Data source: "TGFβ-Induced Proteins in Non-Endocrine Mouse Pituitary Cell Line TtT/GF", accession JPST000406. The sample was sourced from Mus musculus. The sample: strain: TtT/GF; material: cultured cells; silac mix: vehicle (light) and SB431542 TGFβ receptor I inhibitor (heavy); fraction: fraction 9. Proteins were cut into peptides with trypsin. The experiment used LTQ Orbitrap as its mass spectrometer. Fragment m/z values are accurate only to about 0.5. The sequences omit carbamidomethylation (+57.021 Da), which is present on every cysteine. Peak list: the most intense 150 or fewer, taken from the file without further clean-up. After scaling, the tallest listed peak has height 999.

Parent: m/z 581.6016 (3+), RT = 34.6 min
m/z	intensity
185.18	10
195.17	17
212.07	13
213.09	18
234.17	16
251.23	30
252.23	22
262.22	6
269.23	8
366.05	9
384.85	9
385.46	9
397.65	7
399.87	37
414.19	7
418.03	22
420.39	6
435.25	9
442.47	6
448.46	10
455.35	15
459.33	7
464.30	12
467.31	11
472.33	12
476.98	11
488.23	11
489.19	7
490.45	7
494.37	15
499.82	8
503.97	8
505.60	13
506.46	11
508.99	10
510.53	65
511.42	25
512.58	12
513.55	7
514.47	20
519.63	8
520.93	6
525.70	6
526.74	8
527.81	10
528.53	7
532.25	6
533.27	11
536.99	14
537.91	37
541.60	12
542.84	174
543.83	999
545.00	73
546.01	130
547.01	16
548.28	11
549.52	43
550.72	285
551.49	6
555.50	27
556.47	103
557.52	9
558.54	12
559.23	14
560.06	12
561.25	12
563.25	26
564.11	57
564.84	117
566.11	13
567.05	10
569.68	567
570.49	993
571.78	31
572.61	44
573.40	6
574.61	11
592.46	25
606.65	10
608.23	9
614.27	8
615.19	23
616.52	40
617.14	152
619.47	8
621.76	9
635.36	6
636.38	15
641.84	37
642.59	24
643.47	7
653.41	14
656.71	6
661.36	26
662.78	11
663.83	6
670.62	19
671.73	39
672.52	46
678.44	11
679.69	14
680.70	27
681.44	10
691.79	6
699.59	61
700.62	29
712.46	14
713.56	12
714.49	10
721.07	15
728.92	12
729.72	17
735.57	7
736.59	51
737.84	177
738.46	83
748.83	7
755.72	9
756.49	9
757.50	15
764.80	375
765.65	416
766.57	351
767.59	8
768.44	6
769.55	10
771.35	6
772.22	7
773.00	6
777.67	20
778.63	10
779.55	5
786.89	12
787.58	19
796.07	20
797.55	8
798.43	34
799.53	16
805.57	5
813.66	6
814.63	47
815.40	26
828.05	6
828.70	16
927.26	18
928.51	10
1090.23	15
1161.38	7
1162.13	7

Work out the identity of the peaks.
661.36 y5, 798.43 y6 +H, 546.01 y8++ +YE, 617.14 y10++ +AA, 680.70 y11++ +Q, 737.84 y12++ +N, 543.83 y14+++ +PG, 615.19 b11++, 251.23 b3-H2O, 799.53 y6 M+1

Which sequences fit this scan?
NPGNQAAYEHFETMK(+6)
Confidence in the match: 99%
Runners-up: -

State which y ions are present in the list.
y5, y6, y8, y10, y11, y12 and y14.

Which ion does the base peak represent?
It is y14+++ at m/z 543.83: the last 14 residues (PGNQAAYEHFETMK), charge 3+.